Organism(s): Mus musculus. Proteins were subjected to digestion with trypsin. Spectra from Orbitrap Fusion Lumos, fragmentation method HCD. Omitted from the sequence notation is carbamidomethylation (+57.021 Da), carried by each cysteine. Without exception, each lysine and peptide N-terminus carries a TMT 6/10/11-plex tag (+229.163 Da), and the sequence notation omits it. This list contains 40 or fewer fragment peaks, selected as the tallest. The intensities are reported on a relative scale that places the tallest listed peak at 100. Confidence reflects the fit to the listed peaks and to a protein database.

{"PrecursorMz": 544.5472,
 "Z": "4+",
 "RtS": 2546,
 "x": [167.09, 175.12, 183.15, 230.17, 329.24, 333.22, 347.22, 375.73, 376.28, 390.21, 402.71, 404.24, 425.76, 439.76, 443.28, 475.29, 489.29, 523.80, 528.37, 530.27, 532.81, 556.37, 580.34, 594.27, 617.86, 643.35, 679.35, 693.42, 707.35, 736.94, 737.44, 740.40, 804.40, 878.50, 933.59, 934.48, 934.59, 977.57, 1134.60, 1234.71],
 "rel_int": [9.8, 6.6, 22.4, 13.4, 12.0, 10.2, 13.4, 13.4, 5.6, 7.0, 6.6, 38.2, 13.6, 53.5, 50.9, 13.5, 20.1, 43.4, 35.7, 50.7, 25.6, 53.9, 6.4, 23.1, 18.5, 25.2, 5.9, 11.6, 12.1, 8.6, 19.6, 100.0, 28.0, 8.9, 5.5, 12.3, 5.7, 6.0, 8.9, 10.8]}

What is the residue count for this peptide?
20 residues in total.

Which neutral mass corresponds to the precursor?
Result 2174.160 Da; calc: (m/z − 1.00728) × 4.

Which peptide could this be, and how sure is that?
VNIHGGAVSLGHPIGM(+15.99)SGAR, 99%

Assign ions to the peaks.
175.12 y1; 230.17 whole tag; 329.24 b1; 347.22 b4^2+; 375.73 b5^2+; 390.21 y4; 402.71 y8^2+; 404.24 b6^2+; 439.76 b7^2+; 443.28 b2; 489.29 b8^2+; 523.80 b9-18^2+; 528.37 a3; 530.27 y6-64; 532.81 b9^2+; 556.37 b3; 580.34 b10-18^2+; 594.27 y6; 617.86 b11^2+; 643.35 y7-64; 693.42 b4; 707.35 y7; 740.40 y8-64; 804.40 y8; 878.50 b7; 934.48 y10-64; 977.57 b8; 1134.60 y12-64; 1234.71 b11

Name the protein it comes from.
Acetyl-CoA acetyltransferase, mitochondrial (Acat1, Q8QZT1), residues 371 to 390.